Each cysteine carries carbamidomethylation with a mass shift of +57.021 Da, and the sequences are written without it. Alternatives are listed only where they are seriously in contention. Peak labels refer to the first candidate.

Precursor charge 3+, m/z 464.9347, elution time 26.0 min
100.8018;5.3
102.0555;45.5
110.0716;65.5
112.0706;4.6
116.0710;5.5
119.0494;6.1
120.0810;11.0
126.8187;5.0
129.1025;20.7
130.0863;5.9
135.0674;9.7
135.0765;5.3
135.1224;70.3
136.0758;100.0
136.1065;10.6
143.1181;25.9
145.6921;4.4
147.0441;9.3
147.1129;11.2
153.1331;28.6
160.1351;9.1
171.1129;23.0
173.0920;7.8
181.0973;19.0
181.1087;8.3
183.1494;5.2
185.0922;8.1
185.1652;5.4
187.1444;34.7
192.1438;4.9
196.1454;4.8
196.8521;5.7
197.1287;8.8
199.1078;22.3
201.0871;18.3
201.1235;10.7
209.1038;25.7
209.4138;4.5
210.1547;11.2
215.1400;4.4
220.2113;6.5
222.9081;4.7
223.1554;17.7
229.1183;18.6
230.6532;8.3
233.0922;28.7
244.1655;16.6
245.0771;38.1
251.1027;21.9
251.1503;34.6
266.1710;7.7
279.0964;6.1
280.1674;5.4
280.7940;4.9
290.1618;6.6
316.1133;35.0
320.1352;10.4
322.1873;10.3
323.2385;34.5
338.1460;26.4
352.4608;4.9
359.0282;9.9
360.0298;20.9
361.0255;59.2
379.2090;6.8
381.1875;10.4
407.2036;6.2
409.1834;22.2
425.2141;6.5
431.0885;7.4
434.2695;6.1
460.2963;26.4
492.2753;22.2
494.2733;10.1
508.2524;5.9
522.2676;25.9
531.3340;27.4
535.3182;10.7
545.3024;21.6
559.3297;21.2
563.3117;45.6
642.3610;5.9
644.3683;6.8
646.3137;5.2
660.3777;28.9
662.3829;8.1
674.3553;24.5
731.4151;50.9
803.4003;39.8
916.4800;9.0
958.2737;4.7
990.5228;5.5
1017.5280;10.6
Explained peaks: 153.13 (y1 +K[Label:13C(6)]); 210.15 (y2 +G); 323.24 (y3 +L); 460.30 (y4 +H); 230.65 (y4^2); 531.33 (y5 +A); 266.17 (y5^2); 660.38 (y6 +E); 731.42 (y7 +A); 492.28 (b4); 563.31 (b5 +A); 662.38 (b6 +V); 135.12 (y1-H2O); 136.11 (y1-NH3); 192.14 (y2-H2O); 642.36 (y6-H2O); 545.30 (b5-H2O); 644.37 (b6-H2O); 916.48 (b9-NH3); 220.21 (a2); 535.32 (a5); 316.11 (int. DEA); 320.14 (int. EAH-H2O); 322.19 (int. AHL); 338.15 (int. EAH); 379.21 (int. AHLG); 409.18 (int. AEAH); 102.06 (imm. E); 110.07 (imm. H)
First choice: K[Label:13C(6)]LDEAVAEAHLGK[Label:13C(6)]
Estimated confidence: 0.99
Modified residues: a heavy SILAC label on K1 and a heavy SILAC label on K13; Formula: C48[13C]12H101N17O20; Monoisotopic mass: 1391.7811 Da; Mass error: +0.8 ppm; Share of listed intensity explained: 41%; Observed mass: 1391.782 Da; Stretches of unproven order: K1-E4

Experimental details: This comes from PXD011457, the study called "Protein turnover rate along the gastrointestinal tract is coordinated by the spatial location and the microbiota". Taxon: Mus musculus. Conditions of this sample: treatment: germ-free. The enzyme used for digestion was trypsin. The data were collected using HCD fragmentation.